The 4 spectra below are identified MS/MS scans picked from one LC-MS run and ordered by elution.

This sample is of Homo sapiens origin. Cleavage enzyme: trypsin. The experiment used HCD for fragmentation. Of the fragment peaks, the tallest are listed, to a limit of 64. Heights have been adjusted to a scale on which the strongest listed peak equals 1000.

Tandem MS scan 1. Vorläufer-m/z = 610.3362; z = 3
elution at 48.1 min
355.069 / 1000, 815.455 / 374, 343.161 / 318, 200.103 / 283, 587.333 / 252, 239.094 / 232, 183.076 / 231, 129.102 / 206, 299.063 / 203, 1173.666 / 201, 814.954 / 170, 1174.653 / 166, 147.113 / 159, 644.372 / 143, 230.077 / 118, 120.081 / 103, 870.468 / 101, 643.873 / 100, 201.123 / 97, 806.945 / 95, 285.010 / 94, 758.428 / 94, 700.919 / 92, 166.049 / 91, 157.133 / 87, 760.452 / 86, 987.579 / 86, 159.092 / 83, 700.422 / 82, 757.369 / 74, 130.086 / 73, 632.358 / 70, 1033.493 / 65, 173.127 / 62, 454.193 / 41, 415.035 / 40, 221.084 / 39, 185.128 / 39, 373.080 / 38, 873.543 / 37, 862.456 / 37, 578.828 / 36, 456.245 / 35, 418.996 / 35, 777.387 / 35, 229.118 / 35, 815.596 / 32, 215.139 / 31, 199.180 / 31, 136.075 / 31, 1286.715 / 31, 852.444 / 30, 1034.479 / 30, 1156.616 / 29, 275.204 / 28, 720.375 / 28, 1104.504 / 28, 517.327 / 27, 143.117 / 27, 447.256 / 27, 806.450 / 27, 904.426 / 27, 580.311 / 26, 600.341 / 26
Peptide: AQNDLIWNIKDELKK as its M+1 isotope
Reliability: very likely, 90%
Calculated mass: 1826.9890 Da
Explained intensity: 52%
Organism: Homo sapiens
Observed mass: 1827.987 Da (M+1 peak)
Fragment ions:
mz,ion
815.455,y13^2+i
343.161,NDL internal
200.103,b2
587.333,y9^2
183.076,b2-NH3
129.102,y1-H2O
1173.666,y9
814.954,y13^2
147.113,y1
644.372,y10^2+i
870.468,y14-NH3^2
643.873,y10^2
806.945,y13-NH3^2+i
700.919,y11^2+i
760.452,y6
987.579,y8
159.092,W immonium
700.422,y11^2
130.086,y1-NH3
632.358,y5
873.543,y7
578.828,y9-NH3^2
456.245,NDLI internal
777.387,b13^2
1156.616,y9-NH3
275.204,y2
517.327,y4
806.450,y13-NH3^2

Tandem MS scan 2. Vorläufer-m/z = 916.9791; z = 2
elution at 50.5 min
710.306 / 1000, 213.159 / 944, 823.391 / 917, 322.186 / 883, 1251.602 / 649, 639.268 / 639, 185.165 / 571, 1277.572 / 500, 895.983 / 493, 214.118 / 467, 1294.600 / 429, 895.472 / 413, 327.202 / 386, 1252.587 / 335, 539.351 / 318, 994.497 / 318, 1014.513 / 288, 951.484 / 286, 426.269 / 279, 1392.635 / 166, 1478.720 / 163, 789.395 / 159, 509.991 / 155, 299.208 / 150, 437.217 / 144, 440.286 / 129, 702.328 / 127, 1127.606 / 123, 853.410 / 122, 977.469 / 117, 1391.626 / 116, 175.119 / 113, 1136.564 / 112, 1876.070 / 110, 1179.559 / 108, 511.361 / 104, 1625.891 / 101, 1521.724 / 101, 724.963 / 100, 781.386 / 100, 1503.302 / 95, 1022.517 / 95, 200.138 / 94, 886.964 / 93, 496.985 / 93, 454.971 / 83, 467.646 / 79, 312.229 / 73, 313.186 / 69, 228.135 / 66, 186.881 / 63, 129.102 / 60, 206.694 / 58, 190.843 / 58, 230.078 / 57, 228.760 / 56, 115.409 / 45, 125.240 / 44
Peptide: LVVNIDNAK(carb)LASDDFR
Reliability: very likely, 95%
Calculated mass: 1831.9428 Da
Precursor error: +0.4 ppm
Explained intensity: 62%
Organism: Homo sapiens
Observed mass: 1831.944 Da
Fragment ions:
mz,ion
710.306,y6
213.159,b2
823.391,y7
322.186,y2
639.268,y5
185.165,a2
1277.572,y11-NH3
214.118,VN internal
1294.600,y11
327.202,VNI internal
539.351,b5
994.497,y8
426.269,b4
437.217,y3
977.469,y8-NH3
175.119,y1
1179.559,y10
511.361,a5
1521.724,y13
200.138,NI-CO internal
312.229,b3
313.186,VVN internal
228.135,NI internal
230.078,DN internal

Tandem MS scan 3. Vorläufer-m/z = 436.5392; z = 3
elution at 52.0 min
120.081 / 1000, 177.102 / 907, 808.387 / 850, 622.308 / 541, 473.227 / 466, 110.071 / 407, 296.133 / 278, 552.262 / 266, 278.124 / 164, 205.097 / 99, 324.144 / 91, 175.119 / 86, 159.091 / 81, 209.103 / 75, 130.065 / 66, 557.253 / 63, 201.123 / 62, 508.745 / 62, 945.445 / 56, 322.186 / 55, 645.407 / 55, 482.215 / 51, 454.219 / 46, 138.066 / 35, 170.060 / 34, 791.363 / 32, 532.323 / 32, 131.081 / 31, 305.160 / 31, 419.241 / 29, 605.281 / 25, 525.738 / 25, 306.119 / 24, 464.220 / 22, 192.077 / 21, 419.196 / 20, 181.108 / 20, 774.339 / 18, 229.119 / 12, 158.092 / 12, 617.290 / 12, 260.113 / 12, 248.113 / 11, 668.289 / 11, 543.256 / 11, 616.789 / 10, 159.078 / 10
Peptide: GFSAHWWNFR
Reliability: near certain, 99%
Calculated mass: 1306.5996 Da
Precursor error: -2.9 ppm
Explained intensity: 90%
Organism: Homo sapiens
Observed mass: 1306.596 Da
Fragment ions:
mz,ion
120.081,F immonium
177.102,a2
808.387,y5
622.308,y4
473.227,y6^2
110.071,H immonium
296.133,SAH internal
552.262,y8^2
278.124,SAH-H2O internal
205.097,b2
324.144,HW internal
175.119,y1
159.091,W immonium
209.103,AH internal
508.745,y7^2
945.445,y6
322.186,y2
482.215,b5-H2O
791.363,y5-NH3
305.160,y2-NH3
605.281,y4-NH3
181.108,AH-CO internal
158.092,y1-NH3
617.290,y9-H2O^2+i
668.289,b6-H2O
543.256,y8-H2O^2
616.789,y9-H2O^2

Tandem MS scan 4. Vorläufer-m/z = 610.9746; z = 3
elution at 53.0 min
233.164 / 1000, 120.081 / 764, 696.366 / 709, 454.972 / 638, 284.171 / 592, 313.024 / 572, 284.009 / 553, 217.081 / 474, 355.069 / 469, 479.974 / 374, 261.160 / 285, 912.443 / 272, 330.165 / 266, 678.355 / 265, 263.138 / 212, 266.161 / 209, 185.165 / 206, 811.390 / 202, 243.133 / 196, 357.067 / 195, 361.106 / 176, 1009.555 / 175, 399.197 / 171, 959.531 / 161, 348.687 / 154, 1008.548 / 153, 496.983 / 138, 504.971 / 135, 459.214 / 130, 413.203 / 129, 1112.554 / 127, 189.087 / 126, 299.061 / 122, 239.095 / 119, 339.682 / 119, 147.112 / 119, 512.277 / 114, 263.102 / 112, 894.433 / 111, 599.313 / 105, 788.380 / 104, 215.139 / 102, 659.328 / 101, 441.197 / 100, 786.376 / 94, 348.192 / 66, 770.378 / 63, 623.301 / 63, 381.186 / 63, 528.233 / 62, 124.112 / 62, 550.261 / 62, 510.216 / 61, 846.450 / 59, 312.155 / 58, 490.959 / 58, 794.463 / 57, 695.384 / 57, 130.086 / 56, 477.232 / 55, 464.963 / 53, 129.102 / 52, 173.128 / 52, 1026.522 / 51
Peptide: LFSELESLTDPSLN(deam)HK
Reliability: near certain, 99%
Calculated mass: 1829.9047 Da
Precursor error: -1.5 ppm
Explained intensity: 56%
Organism: Homo sapiens
Observed mass: 1829.902 Da
Fragment ions:
mz,ion
233.164,a2
120.081,F immonium
696.366,y6
284.171,y2
217.081,SE internal
261.160,b2
912.443,y8
330.165,SEL internal
678.355,y6-H2O
266.161,y2-H2O
811.390,y7
243.133,EL internal
399.197,y3
348.687,y6^2
413.203,DPSL internal
1112.554,y10
189.087,SE-CO internal
339.682,y6-H2O^2
147.112,y1
512.277,y4
894.433,y8-H2O
599.313,y5
788.380,b7-H2O
215.139,LT internal
348.192,b3
381.186,y3-H2O
550.261,PSLN(deam)H internal
312.155,SEL-H2O internal
130.086,y1-NH3
477.232,b4
129.102,y1-H2O